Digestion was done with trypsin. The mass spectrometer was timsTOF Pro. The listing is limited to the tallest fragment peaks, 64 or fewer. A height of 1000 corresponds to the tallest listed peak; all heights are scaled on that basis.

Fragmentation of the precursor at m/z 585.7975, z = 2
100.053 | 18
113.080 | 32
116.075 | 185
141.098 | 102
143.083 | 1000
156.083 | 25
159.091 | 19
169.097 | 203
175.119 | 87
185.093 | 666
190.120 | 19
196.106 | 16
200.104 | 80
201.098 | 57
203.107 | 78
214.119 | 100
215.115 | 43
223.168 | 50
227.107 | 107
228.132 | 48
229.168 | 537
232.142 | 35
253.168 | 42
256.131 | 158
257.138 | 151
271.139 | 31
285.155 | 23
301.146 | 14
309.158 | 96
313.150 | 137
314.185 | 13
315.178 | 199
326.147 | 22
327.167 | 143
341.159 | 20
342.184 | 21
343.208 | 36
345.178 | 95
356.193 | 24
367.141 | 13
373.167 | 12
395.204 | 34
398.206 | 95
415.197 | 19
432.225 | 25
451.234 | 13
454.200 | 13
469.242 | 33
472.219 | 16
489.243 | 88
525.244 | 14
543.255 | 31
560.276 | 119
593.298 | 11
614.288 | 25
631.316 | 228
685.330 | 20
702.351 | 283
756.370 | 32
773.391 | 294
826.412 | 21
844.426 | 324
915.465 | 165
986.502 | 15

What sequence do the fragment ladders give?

The precursor at m/z 585.7975 with charge 2+ has a neutral mass of 1169.580 Da.

y ions: C-terminus first, starting mass water plus a proton (19.018):
y1 175.119: +156.101 = R
y2 232.142: +57.023 = G
y4 432.225: +200.083 = a gap that may be A + E (this step gives no order)
y5 489.243: +57.018 = G
y6 560.276: +71.033 = A
y7 631.316: +71.040 = A
y8 702.351: +71.035 = A
y9 773.391: +71.040 = A
y10 844.426: +71.035 = A
y11 915.465: +71.039 = A
y12 986.502: +71.037 = A
Between the last y ion and the whole peptide (MH+): 184.09 = a gap that may be P + S (this step gives no order)

b ladder as read from the N-terminus, with a proton (1.007) as the base:
b2 185.093: +184.086 = a gap that may be P + S (this step gives no order)
b3 256.131: +71.038 = A
b4 327.167: +71.036 = A
b5 398.206: +71.039 = A
b6 469.242: +71.036 = A

So far the sequence reads [gap 184.086]AAAAAAAG[gap 200.083]GR, with masses in place of the unread parts.

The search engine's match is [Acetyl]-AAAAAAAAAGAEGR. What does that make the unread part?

Gap 184.086 -> [Acetyl]-AA (184.085)
Gap 200.083 -> AE (200.080)
Calculated mass 1169.579 Da; observed 1169.580 Da.

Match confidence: very strong, 99%
Annotated peaks: int. AA at 143.08 | y1 at 175.12 | b2 at 185.09 | int. AAG at 200.10 | int. AAA at 214.12 | y2-NH3 at 215.12 | a3 at 228.13 | y2 at 232.14 | b3 at 256.13 | int. AAAG at 271.14 | int. AAAA at 285.16 | b4-H2O at 309.16 | b4 at 327.17 | b5 at 398.21 | y4-NH3 at 415.20 | y4 at 432.23 | b6-H2O at 451.23 | b6 at 469.24 | y5-NH3 at 472.22 | y5 at 489.24 | y6-NH3 at 543.26 | y6 at 560.28 | b8-H2O at 593.30 | y7-NH3 at 614.29 | y7 at 631.32 | y8-NH3 at 685.33 | y8 at 702.35 | y9-NH3 at 756.37 | y9 at 773.39 | y10-H2O at 826.41 | y10 at 844.43 | y11 at 915.47 | y12 at 986.50